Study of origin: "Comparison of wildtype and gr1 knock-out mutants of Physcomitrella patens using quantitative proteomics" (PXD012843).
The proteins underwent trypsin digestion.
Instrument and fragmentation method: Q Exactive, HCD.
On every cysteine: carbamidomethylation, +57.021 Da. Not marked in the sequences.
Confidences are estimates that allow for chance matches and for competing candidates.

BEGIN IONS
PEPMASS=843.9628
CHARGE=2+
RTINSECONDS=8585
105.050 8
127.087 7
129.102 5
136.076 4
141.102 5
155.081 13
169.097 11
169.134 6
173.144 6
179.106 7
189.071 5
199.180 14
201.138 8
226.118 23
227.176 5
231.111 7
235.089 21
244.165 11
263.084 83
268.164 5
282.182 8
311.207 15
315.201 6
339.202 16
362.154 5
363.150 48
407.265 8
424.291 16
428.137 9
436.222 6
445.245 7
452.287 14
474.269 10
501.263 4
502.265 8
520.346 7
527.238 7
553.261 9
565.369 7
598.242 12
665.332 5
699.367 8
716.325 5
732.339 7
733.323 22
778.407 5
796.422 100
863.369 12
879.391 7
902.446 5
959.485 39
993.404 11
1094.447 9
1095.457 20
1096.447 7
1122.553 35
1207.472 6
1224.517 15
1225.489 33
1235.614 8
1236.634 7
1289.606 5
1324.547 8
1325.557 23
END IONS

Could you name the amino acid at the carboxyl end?
The residue is lysine (K).

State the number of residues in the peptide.
Residues: 16.

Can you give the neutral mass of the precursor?
M = (m/z − 1.00728) × 2 = 1685.911 Da.

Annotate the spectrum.
y2+ = 244.165 | y3+ = 315.201 | y5+ = 501.263 | y7+ = 699.367 | y8+ = 796.422 | y9+ = 959.485 | y10+ = 1122.553 | y11+ = 1235.614 | b2+ = 227.176 | b5+ = 452.287 | b6+ = 565.369 | y1-H2O+ = 129.102 | y8-H2O+ = 778.407 | y10-NH3++ = 553.261 | a2+ = 199.180 | a5+ = 424.291 | GPA internal = 226.118 | LGP internal = 268.164 | PAL internal = 282.182 | LGPA internal = 339.202 | PALY internal = 445.245 | imm. Y = 136.076

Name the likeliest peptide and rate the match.
ILGPALYYPPTGEAPK (prob. 99%)

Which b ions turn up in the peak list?
b2, b5 and b6.

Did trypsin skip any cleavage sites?
None.

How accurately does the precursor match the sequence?
The calculated m/z is 843.9587, so the error is +4.9 ppm.